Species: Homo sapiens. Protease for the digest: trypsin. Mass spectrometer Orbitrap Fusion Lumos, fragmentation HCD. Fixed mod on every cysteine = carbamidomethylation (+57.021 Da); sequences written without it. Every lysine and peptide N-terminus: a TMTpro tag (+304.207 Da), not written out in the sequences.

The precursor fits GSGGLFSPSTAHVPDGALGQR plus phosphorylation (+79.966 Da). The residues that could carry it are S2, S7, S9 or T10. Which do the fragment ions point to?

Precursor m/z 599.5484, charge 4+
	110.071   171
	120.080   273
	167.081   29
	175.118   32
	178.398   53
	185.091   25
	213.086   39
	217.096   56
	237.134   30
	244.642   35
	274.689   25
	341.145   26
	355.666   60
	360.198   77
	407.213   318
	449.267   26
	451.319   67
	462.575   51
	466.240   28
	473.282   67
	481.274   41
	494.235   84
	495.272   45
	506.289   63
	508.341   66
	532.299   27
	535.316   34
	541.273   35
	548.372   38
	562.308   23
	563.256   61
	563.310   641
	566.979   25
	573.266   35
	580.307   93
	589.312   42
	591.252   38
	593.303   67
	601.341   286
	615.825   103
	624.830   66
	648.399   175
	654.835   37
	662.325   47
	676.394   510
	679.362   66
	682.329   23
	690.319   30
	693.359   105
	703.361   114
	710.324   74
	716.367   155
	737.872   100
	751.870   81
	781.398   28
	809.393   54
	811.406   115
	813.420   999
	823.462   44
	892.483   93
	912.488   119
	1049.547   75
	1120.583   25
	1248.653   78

y13²⁺ at 654.835 and y14²⁺ at 703.361 will fit S7 but will not fit S9. The ions y13²⁺ at 654.835 and y14²⁺ at 703.361 fit S7 and not T10. The ions b3 at 506.289, b4 at 563.310 and b5 at 676.394 fit S7 and not S2. The modification is on S7: GSGGLFS(+79.97)PSTAHVPDGALGQR.

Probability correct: 99%
Assignments:
110.071,imm. H
120.080,imm. F
167.081,internal PS-H2O
175.118,y1
185.091,internal PS
213.086,internal PD
237.134,internal HV
341.145,internal PDGA
360.198,y3
407.213,y8²⁺
449.267,b2
473.282,y4
494.235,internal PSTAH
506.289,b3
535.316,a4
563.310,b4
593.303,internal PSTAHV
601.341,y6
648.399,a5
654.835,y13²⁺
676.394,b5
693.359,b12-H3PO4²⁺
703.361,y14²⁺
716.367,y7
737.872,y15-H3PO4²⁺
811.406,y16-H3PO4²⁺
813.420,y8
823.462,b6
892.483,b7-H3PO4
912.488,y9
1049.547,y10
1120.583,y11
1248.653,b11-H3PO4